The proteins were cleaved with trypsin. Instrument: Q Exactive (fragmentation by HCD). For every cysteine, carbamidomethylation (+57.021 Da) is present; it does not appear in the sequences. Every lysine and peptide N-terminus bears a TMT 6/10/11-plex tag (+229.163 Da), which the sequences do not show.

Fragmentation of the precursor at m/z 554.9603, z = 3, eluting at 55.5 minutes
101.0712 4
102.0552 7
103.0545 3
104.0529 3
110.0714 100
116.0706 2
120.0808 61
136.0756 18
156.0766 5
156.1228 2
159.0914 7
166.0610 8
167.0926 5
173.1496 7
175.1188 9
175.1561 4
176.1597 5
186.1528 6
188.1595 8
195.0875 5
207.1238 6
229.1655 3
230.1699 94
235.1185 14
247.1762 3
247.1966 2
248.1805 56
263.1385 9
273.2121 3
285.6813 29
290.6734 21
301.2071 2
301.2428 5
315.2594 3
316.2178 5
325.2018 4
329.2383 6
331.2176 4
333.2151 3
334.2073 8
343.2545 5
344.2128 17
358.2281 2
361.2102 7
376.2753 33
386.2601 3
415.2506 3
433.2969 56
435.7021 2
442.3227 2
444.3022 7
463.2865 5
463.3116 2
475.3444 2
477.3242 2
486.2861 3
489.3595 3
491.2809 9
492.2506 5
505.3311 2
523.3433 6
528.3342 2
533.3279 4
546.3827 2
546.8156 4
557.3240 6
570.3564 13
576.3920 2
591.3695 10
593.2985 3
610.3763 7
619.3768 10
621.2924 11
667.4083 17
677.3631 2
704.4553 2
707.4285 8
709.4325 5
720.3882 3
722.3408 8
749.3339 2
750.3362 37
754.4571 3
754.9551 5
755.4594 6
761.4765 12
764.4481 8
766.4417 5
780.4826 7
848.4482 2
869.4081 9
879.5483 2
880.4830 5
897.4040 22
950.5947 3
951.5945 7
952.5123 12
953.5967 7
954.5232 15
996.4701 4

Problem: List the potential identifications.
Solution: MMEEFVPHGK 99%

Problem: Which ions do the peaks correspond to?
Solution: 102.06 (imm(E)) | 104.05 (imm(M)) | 110.07 (imm(H)) | 120.08 (imm(F)) | 167.09 (HG-CO internal) | 195.09 (HG internal) | 207.12 (PH-CO internal) | 230.17 (tag ion) | 235.12 (PH internal) | 285.68 (y3 2+) | 333.22 (a1) | 334.21 (y4 2+) | 361.21 (b1) | 376.28 (y1) | 433.30 (y2) | 492.25 (b2) | 570.36 (y3) | 593.30 (a3) | 621.29 (b3) | 667.41 (y4) | 722.34 (a4) | 750.34 (b4) | 869.41 (a5) | 897.40 (b5) | 996.47 (b6)

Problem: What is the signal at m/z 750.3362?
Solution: m/z 750.3362 corresponds to b4, i.e. the first 4 residues (MMEE), charge 1+.